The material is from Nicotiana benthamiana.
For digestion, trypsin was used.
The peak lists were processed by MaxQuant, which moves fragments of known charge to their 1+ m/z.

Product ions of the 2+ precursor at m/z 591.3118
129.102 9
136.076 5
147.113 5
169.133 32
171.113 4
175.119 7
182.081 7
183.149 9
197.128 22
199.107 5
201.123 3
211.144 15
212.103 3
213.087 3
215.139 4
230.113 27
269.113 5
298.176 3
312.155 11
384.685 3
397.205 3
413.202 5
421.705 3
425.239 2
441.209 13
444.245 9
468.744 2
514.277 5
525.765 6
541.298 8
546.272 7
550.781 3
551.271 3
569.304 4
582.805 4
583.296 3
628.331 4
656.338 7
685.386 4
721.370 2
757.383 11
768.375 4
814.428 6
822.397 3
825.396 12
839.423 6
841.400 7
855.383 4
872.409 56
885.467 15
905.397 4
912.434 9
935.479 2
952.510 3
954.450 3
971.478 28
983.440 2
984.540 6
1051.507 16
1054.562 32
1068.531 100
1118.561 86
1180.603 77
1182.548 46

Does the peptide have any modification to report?
No modifications to list.

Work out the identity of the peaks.
mz,ion
183.149,a2
211.144,b2
212.103,y2-H2O
213.087,y2-NH3
230.113,y2
312.155,int. PVD
413.202,int. PVDT
425.239,b4
441.209,y4
525.765,y10-H2O++
569.304,y5
628.331,int. PVDTSK
656.338,y6
757.383,y7
855.383,y8-NH3
872.409,y8
935.479,b9-NH3
952.510,b9
954.450,y9-NH3
971.478,y9
1051.507,y10-NH3
1068.531,y10

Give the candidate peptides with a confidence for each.
IPVDTSKPNPN, probability 99%